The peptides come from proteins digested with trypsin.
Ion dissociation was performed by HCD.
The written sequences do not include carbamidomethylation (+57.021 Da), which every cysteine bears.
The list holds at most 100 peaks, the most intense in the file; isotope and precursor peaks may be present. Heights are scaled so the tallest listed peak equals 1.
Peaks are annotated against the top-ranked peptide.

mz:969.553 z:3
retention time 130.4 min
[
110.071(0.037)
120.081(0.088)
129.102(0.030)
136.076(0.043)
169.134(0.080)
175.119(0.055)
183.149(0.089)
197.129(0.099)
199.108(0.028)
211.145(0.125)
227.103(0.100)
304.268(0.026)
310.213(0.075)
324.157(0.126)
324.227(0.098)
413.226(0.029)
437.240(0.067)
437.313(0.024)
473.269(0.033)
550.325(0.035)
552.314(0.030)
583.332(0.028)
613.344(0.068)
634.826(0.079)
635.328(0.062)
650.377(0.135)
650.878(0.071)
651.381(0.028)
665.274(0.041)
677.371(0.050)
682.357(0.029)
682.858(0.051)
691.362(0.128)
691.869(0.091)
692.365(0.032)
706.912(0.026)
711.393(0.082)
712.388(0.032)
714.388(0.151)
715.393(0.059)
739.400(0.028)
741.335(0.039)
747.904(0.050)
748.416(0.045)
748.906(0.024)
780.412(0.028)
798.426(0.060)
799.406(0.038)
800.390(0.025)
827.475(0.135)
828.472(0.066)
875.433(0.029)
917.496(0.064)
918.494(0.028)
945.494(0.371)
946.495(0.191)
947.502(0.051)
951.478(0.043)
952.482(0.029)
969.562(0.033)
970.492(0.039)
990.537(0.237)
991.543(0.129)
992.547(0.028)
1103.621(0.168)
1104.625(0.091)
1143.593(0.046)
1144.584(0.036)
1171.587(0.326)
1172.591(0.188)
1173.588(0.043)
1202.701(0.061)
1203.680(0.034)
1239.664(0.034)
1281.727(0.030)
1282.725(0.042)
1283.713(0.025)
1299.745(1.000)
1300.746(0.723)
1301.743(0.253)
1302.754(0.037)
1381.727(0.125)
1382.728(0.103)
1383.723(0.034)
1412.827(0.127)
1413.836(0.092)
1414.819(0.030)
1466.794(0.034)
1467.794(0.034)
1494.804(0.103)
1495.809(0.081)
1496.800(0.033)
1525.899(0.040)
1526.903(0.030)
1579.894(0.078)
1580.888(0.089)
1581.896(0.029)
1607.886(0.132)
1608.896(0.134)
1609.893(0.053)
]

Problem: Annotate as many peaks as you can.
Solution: [(110.071, "imm H"), (120.081, "imm F"), (136.076, "imm Y"), (169.134, "internal-PV-CO"), (175.119, "y1"), (183.149, "internal-PL-CO"), (197.129, "internal-PV"), (199.108, "internal-PE-CO"), (211.145, "internal-PL"), (227.103, "internal-PE"), (310.213, "internal-IPV"), (324.157, "internal-PEP"), (324.227, "internal-PLI"), (413.226, "y3"), (437.240, "internal-PEPL"), (437.313, "internal-PLII"), (550.325, "internal-PEPLI"), (552.314, "y9²⁺"), (583.332, "b5"), (613.344, "y5"), (634.826, "b11²⁺"), (635.328, "b11²⁺ iso1"), (650.377, "y11²⁺"), (650.878, "y11²⁺ iso1"), (651.381, "y11²⁺ iso2"), (682.357, "b12-H2O²⁺"), (682.858, "b12-NH3²⁺"), (691.362, "b12²⁺"), (691.869, "b12²⁺ iso1"), (692.365, "b12²⁺ iso2"), (706.912, "y12²⁺"), (711.393, "b6"), (714.388, "y6"), (715.393, "y6 iso1"), (739.400, "b13-NH3²⁺"), (747.904, "b13²⁺"), (780.412, "b7-H2O"), (798.426, "b7"), (827.475, "y7"), (828.472, "y7 iso1"), (917.496, "a8"), (918.494, "a8 iso1"), (945.494, "b8"), (946.495, "b8 iso1"), (947.502, "b8 iso2"), (990.537, "y8"), (991.543, "y8 iso1"), (992.547, "y8 iso2"), (1103.621, "y9"), (1104.625, "y9 iso1"), (1143.593, "a10"), (1171.587, "b10"), (1172.591, "b10 iso1"), (1173.588, "b10 iso2"), (1202.701, "y10"), (1281.727, "y11-H2O"), (1282.725, "y11-NH3"), (1299.745, "y11"), (1300.746, "y11 iso1"), (1301.743, "y11 iso2"), (1302.754, "y11 iso3"), (1381.727, "b12"), (1382.728, "b12 iso1"), (1383.723, "b12 iso2"), (1412.827, "y12"), (1413.836, "y12 iso1"), (1494.804, "b13"), (1495.809, "b13 iso1"), (1496.800, "b13 iso2"), (1525.899, "y13"), (1526.903, "y13 iso1"), (1579.894, "a14"), (1580.888, "a14 iso1"), (1581.896, "a14 iso2"), (1607.886, "b14"), (1608.896, "b14 iso1"), (1609.893, "b14 iso2")]

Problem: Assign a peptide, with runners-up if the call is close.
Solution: ARQNLQSFPEPLIIPVLYLTSLTHR
Match confidence: confident